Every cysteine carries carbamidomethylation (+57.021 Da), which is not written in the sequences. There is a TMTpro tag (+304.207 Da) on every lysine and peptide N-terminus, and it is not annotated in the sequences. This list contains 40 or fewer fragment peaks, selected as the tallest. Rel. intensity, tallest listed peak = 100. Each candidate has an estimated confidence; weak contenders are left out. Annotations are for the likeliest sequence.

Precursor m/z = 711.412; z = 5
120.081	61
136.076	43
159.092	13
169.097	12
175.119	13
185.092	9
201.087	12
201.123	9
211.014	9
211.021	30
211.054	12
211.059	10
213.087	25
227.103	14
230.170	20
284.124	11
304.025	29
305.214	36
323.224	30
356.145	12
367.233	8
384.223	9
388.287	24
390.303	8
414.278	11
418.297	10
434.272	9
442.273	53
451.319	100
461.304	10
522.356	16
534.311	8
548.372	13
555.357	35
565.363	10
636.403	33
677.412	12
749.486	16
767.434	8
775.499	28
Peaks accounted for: y1 451.319, y2 565.363, y4 775.499, b1 442.273, b2 555.357, b4 767.434, b4++ 384.223, a1 414.278, internal PDA 284.124, internal PEE 356.145, imm. F 120.081, tag ion 305.214
Interpretation: HIPDAPEEFISELAEHLIKPLNK (prob. 90%)
Chemical formula: C145[13C]21H265N33[15N]6O45
Calculated monoisotopic mass: 3552.0173 Da
Matched intensity: 45%
Backbone bonds with an ion: 6 of 22
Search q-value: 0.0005
Neutral mass: 3552.024 Da
Order taken from the database: P3-D4, A5-K19, P20-L21

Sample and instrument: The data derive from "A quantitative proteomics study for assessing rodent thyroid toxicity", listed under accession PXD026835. The sample was sourced from Rattus norvegicus. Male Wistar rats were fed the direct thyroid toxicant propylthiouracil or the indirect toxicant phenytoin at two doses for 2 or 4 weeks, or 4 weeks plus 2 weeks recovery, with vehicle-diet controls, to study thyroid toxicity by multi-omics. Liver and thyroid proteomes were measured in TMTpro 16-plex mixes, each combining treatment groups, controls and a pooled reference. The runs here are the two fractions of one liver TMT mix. Sample conditions: strain: Wistar (RjHan:WI), male; material: liver; fraction: 2. Cleaved with trypsin. Precursors were fragmented using HCD; instrument: Q Exactive HF.